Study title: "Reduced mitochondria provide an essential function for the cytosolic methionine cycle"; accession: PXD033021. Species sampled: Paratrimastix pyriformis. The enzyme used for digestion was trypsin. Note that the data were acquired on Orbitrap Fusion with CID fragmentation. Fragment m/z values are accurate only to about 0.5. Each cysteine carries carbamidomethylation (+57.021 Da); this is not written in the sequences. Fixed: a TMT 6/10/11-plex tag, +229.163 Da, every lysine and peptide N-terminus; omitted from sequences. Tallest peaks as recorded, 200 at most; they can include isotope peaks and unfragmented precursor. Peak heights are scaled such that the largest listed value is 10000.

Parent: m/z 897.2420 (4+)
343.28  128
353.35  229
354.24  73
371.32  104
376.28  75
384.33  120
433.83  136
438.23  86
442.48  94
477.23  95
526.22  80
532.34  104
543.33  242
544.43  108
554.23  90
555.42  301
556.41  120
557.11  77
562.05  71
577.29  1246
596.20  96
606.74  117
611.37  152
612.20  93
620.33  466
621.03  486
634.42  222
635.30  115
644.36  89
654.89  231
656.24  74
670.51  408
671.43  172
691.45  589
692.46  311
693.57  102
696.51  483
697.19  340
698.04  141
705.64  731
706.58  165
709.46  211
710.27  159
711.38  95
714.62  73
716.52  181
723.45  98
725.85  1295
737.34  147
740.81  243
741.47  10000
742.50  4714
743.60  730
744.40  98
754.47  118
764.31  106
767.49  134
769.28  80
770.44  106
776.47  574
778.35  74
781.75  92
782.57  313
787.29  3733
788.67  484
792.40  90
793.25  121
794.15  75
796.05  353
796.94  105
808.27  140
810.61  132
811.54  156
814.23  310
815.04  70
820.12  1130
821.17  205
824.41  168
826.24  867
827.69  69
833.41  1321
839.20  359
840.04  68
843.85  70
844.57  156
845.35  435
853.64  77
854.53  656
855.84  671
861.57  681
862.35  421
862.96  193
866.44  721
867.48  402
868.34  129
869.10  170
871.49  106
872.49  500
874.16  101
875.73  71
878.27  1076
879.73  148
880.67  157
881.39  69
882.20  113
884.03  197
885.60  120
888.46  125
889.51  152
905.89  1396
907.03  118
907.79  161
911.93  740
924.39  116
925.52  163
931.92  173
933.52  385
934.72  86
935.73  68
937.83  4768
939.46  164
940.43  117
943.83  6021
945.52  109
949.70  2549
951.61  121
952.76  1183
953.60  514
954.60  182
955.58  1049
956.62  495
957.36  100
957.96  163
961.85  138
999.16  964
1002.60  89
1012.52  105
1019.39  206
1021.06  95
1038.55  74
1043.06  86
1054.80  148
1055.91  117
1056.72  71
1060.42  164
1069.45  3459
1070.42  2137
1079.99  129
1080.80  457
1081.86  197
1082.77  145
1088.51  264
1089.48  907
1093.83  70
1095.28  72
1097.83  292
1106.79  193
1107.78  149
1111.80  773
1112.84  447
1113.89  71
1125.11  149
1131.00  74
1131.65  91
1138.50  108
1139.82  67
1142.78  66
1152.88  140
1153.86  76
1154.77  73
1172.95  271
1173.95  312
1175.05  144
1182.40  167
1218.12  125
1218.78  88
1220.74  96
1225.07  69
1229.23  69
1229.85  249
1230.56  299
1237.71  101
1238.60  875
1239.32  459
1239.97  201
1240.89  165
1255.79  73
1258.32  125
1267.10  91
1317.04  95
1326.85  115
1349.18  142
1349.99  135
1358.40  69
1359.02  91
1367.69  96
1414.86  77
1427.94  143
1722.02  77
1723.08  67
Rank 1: IVIDPVSQASSTYMSLNTGPAIGVTIPTPSALR [0.99]
PTMs: only the fixed ones; Molecular formula: C156[13C]4H266N39[15N]O50S; Precursor mass error: +1.7 ppm; Explained intensity: 35%; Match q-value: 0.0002; Protein: Uncharacterized protein (PAPYR_8355, A0ABQ8UFD2); Protein positions: 240-272; Taxon: Paratrimastix pyriformis; Precursor neutral mass: 3584.939 Da
Annotation:
y5	543.33
y7	741.47
y8	854.53
y9	955.58
y11	1111.80
y15++	725.85
y17++	833.41
b3	555.42
b4	670.51
b6	866.44
b9++	577.29
b18++	1069.45
b19++	1097.83
b22++	1238.60
b16-H2O++	952.76
y5 M+1	544.43
b3 M+1	556.41
b4 M+1	671.43
y7 M+1	742.50
b6 M+1	867.48
y9 M+1	956.62
y11 M+1	1112.84